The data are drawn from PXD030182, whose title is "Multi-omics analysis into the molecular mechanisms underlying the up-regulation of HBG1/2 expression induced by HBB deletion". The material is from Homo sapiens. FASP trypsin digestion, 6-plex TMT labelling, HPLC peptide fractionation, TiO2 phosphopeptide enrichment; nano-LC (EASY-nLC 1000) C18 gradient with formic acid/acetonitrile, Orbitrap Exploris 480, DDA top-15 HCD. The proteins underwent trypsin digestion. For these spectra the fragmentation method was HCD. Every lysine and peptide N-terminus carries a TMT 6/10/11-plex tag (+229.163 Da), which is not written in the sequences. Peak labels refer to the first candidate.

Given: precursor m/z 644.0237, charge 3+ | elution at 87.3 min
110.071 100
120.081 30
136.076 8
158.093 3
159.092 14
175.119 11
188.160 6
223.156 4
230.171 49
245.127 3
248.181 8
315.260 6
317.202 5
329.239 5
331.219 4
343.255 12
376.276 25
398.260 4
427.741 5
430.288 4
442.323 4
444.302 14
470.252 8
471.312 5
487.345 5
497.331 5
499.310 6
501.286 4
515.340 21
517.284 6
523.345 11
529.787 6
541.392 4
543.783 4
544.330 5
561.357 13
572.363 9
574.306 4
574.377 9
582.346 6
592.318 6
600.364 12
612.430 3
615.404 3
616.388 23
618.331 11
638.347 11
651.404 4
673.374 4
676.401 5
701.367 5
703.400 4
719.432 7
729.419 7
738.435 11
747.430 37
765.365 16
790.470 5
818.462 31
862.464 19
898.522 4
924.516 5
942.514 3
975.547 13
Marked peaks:
- 110.07: immonium H
- 120.08: immonium F
- 158.09: y1-NH3
- 175.12: y1
- 230.17: intact tag
- 245.13: y2-NH3
- 398.26: b2
- 471.31: a3
- 499.31: b3
- 582.35: b4-H2O
- 592.32: b9^2
- 638.35: parent-NH3^3
- 676.40: y6
- 719.43: a5
- 729.42: b5-H2O
- 747.43: b5
- 790.47: a6
- 818.46: b6
- 862.46: y8
- 975.55: y9
Assignment: PATTFAHLDATTVLSR - firm, 99%
Mods: only the fixed ones
Precursor mass error: -1.6 ppm
Share of listed intensity explained: 51%
Backbone bonds with an ion: 9 of 15
Organism: Homo sapiens
Residues whose order the peaks leave open: P1-A2, T4-F5, T11-S15